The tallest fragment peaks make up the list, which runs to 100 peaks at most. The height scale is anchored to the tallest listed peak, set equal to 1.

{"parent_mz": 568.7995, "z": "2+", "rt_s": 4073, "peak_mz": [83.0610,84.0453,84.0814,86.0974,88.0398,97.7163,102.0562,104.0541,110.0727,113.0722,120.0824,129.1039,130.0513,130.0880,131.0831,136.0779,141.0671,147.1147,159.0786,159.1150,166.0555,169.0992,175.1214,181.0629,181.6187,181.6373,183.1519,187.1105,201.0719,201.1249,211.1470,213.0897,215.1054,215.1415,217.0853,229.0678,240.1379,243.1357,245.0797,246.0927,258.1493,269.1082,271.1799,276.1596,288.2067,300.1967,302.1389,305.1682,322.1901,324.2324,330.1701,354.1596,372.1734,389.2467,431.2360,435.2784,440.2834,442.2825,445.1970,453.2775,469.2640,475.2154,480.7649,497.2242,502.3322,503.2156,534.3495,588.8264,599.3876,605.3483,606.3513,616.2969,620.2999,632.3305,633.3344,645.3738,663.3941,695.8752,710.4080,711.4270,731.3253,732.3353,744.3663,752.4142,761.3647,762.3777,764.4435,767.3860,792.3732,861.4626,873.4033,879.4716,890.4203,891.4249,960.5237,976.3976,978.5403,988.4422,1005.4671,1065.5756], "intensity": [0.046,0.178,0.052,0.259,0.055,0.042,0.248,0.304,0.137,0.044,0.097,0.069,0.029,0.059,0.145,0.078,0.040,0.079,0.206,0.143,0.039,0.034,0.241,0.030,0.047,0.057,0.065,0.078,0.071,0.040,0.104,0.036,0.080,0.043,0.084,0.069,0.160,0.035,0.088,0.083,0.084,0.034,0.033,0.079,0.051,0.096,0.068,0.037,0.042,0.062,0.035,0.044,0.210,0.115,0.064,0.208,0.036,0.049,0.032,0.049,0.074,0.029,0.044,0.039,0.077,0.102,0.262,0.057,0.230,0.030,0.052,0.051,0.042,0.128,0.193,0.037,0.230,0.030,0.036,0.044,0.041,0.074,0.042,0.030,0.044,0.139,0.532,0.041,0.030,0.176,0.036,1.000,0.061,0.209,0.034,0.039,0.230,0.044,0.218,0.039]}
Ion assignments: {"84.0453": "immonium E-H2O", "86.0974": "immonium L/I", "88.0398": "immonium D", "102.0562": "immonium E", "120.0824": "immonium F", "131.0831": "a2", "141.0671": "b2-H2O", "159.0786": "b2", "159.1150": "internal SV-CO", "169.0992": "internal SV-H2O", "175.1214": "y1", "187.1105": "internal SV", "215.1054": "internal VD", "217.0853": "internal DT", "240.1379": "b3-H2O", "258.1493": "b3", "271.1799": "y2-NH3", "288.2067": "y2", "302.1389": "internal SVD", "330.1701": "internal TEV", "431.2360": "y7-H2O^2", "435.2784": "y3", "445.1970": "internal VDTE", "480.7649": "y8-H2O^2", "534.3495": "y4", "663.3941": "y5", "764.4435": "y6", "861.4626": "y7-H2O", "879.4716": "y7", "960.5237": "y8-H2O", "978.5403": "y8", "1065.5756": "y9"}
Likeliest peptide: ASVDTEVFLR
How sure: 0.99
Modified residues: none
Elemental formula: C50H81N13O17
Monoisotopic mass: 1135.5873 Da
Error: -2.5 ppm
Share of listed intensity explained: 51%
Bonds covered: 9 of 9
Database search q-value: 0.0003
Residues the ladder does not order: none

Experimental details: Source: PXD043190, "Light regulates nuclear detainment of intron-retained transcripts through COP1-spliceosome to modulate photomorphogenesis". This sample is of Arabidopsis thaliana origin. The sample: genotype: DCS2 overexpression (YFP tag); treatment: immunoprecipitation bait DCS2 (YFP tag). Digested with trypsin. The spectra come from Orbitrap Fusion, and fragmentation was by HCD.